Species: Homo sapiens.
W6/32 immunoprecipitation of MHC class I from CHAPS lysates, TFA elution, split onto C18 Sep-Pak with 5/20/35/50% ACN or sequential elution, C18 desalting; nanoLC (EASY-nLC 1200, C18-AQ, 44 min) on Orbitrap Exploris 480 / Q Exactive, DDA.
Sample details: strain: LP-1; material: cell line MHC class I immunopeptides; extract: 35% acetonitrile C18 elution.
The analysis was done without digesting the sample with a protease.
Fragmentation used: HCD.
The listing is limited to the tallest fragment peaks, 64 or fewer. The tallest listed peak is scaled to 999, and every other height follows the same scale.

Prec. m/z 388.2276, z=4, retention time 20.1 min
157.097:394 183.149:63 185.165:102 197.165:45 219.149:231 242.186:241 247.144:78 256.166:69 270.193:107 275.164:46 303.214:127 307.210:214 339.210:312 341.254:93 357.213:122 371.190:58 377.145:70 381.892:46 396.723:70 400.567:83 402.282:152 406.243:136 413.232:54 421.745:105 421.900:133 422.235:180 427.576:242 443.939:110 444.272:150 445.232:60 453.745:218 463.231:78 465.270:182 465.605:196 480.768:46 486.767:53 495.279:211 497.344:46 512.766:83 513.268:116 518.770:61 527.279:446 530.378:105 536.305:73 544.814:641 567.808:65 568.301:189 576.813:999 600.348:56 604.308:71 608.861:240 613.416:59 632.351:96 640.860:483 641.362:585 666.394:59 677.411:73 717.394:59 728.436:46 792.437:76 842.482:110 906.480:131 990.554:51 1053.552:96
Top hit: GVIKVFNDM[Oxidation]KVRK (confidence 99%)
PTMs: oxidation on M9
Precursor mass error: +0.2 ppm
Intensity explained: 77%
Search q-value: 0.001
Species: Homo sapiens
Residues whose order the peaks leave open: G1-V2, R12-K13
Fragment assignments: 157.097 b2, 219.149 VF-CO internal, 242.186 a3, 247.144 VF internal, 303.214 y2, 307.210 y5-CH4SO^2+, 339.210 y5^2+, 341.254 VIK internal, 377.145 FND internal, 396.723 y6^2+, 402.282 y3, 421.745 y7-CH4SO^2+, 427.576 y10^3+, 445.232 y7-NH3^2+, 453.745 y7^2+, 465.270 y11^3+, 465.605 y11^3+ isotope, 495.279 y8-CH4SO^2+, 497.344 b5, 518.770 y8-NH3^2+, 527.279 y8^2+, 530.378 y4, 544.814 y9-CH4SO^2+, 567.808 y9-H2O^2+, 568.301 y9-NH3^2+, 576.813 y9^2+, 608.861 y10-CH4SO^2+, 613.416 y5-CH4SO, 632.351 y10-NH3^2+, 640.860 y10^2+, 641.362 y10^2+ isotope, 677.411 y5, 728.436 y6-CH4SO, 792.437 y6, 842.482 y7-CH4SO, 906.480 y7, 1053.552 y8